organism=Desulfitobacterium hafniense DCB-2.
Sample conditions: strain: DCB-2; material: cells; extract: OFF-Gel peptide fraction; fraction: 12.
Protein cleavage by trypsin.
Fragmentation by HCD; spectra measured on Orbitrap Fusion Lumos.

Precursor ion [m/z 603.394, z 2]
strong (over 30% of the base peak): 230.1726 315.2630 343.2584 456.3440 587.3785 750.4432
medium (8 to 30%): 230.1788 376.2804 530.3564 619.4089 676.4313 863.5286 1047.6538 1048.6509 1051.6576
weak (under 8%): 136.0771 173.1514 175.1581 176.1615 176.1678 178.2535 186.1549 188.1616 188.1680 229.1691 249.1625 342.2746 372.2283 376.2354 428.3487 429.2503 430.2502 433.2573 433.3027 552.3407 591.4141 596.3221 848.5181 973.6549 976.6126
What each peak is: tag ion 230.1726; b1 343.2584; y4 587.3785; y5 750.4432; a1 315.2630; b2 456.3440; y3 530.3564; y6 863.5286; b3 619.4089; y1 376.2804; b4 676.4313; Imm-Y 136.0771; a2 428.3487; a3 591.4141; y2 433.3027
Peptide matches:
- (tmt)-IIYGPGK(tmt) (confidence 0.99)
Calculated mass: 1204.7585 Da | Intensity explained: 78% | Bonds covered: 6 of 6 | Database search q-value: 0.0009 | Protein: Glutamate dehydrogenase (Dhaf_4852, B8G0B1) | Protein positions: 360-366 | Measured neutral mass: 1204.773 Da | Residues the ladder does not order: none